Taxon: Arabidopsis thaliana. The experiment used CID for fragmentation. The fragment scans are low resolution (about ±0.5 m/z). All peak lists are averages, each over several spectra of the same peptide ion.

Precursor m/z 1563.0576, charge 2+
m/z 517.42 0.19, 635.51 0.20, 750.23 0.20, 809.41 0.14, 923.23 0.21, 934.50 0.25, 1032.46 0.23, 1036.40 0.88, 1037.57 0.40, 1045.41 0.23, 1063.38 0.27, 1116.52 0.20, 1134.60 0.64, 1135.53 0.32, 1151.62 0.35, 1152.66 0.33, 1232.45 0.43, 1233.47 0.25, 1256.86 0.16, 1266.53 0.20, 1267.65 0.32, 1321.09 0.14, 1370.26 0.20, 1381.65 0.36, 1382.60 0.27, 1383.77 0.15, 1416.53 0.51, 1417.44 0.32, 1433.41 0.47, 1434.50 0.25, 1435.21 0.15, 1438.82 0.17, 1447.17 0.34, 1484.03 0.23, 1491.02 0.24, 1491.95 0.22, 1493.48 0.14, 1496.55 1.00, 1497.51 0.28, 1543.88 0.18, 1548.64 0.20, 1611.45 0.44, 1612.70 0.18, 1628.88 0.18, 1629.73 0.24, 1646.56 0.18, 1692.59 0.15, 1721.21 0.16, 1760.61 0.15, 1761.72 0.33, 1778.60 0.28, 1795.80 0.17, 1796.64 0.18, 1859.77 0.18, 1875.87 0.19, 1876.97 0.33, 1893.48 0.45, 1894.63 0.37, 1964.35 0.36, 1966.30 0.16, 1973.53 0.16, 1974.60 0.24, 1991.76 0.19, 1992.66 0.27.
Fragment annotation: 1496.55 b12; 1036.40 b8; 1134.60 b9-NH3 or y10-H3PO4; 1416.53 y12-H3PO4; 1893.48 b15; 1611.45 b13; 1232.45 y10; 1037.57 b8+i; 1894.63 b15+i; 1381.65 b11; 1151.62 b9; 1417.44 y12-H3PO4+i; 1497.51 b12+i; 1778.60 b14; 1063.38 y9-H3PO4; 1382.60 b11+i; 1233.47 y10+i; 1974.60 y16; 1032.46 y8; 1045.41 y17^2; 923.23 b7; 1266.53 b10; 750.23 y6; 517.42 b4; 1796.64 b15-H3PO4+i; 1646.56 y14-H3PO4; 1795.80 b15-H3PO4; 1760.61 b14-H2O; 809.41 b6
Interpretation: [Dimethyl]-FLLDYENIDDDDDS[Phospho]DAES[Phospho]DDDEESK[Dimethyl]
Match confidence: possible, 55%
Runners-up: [Dimethyl]-FLLDYENIDDDDDS[Phospho]DAESDDDEES[Phospho]K[Dimethyl] [possible, 40%]
The peaks do not settle the modification site.